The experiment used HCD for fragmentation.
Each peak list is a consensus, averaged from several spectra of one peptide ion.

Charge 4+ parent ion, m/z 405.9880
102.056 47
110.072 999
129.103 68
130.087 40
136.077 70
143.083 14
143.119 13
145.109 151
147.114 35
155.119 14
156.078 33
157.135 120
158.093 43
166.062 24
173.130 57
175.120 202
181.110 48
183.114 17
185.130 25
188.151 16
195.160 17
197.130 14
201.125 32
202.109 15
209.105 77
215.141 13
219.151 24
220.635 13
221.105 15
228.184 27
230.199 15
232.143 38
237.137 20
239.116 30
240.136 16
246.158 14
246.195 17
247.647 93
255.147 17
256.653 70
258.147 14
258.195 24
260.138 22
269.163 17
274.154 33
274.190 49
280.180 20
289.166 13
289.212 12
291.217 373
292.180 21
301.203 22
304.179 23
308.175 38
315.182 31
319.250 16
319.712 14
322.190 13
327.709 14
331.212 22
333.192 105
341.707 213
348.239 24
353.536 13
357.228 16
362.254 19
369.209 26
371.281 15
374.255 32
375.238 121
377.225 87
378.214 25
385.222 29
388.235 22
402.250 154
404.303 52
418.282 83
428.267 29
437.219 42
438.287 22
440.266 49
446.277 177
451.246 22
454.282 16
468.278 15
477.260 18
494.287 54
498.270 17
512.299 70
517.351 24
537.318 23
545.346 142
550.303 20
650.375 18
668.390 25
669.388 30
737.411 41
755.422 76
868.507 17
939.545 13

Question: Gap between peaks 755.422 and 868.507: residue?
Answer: The interval measures 113.085 and matches leucine or isoleucine (L/I), residue mass 113.084.

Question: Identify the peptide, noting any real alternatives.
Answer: (itraq4)-STLVHAISGVHTVR
ID confidence: 99%

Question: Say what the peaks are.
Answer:
175.120  y1
274.190  y2
375.238  y3
512.299  y4
256.653  y4²⁺
668.390  y6
755.422  y7
378.214  y7²⁺
868.507  y8
939.545  y9
232.143  b1
333.192  b2
446.277  b3
545.346  b4
341.707  b5²⁺
377.225  b6²⁺
158.093  y1-NH3
357.228  y3-H2O
494.287  y4-H2O
247.647  y4-H2O²⁺
650.375  y6-H2O
737.411  y7-H2O
369.209  y7-H2O²⁺
315.182  b2-H2O
428.267  b3-H2O
468.278  b8-H2O²⁺
418.282  a3
517.351  a4
157.135  internal-AI-CO
173.130  internal-IS-CO
181.110  internal-HA-CO
183.114  internal-IS-H2O
185.130  internal-AI
197.130  internal-TL-H2O
201.125  internal-IS
209.105  internal-HA
215.141  internal-TL
221.105  internal-HT-H2O
237.137  internal-VH
239.116  internal-HT
240.136  internal-ISG-H2O
258.147  internal-ISG
308.175  internal-VHA
322.190  internal-HAI
110.072  Imm-H
145.109  intact tag

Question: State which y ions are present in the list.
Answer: y1, y2, y3, y4, y6, y7, y8 and y9.

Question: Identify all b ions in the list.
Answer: b1, b2, b3, b4, b5 and b6.

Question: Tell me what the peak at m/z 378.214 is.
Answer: That's y7²⁺ at m/z 378.214, in other words the last 7 residues (SGVHTVR), charge 2+.